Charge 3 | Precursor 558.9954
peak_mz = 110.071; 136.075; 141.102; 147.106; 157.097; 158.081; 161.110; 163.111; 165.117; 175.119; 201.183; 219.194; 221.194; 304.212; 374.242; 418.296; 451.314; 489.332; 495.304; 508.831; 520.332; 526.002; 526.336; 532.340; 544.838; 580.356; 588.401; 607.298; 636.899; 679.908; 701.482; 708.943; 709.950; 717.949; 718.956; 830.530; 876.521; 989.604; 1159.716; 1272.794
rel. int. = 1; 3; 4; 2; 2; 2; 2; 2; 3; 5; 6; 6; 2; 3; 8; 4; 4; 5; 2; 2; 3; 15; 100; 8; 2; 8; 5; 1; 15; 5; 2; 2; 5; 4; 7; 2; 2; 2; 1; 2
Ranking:
- [+304.2054]-LAVLEAS[+79.9663]K[+304.2054]R (99%)
Calculated mass: 1673.9691 Da
Precursor error: -2.8 ppm
Bonds covered: 7 of 8
Precursor neutral mass: 1673.964 Da
Order not fixed by the main ion series: A6-S7
Ions assigned: 175.119 -> y1, 304.212 -> y2(2+), 374.242 -> y4-H3PO4(2+), 418.296 -> b1, 489.332 -> b2, 495.304 -> y6-H3PO4(2+), 526.336 -> precursor-H3PO4(3+), 544.838 -> y7-H3PO4(2+), 580.356 -> y8-H3PO4(2+), 588.401 -> b3, 701.482 -> b4, 830.530 -> b5, 876.521 -> y5-H3PO4, 989.604 -> y6-H3PO4, 1159.716 -> y8-H3PO4

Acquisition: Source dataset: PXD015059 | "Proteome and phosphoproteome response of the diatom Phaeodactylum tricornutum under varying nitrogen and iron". In terms of species, the sample is from Phaeodactylum tricornutum. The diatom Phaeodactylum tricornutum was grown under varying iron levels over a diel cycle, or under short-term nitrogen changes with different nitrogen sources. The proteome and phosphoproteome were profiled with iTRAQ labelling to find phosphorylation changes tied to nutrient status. Conditions of this sample: material: cells; fraction: fraction 1. MS instrument: LTQ Orbitrap Velos.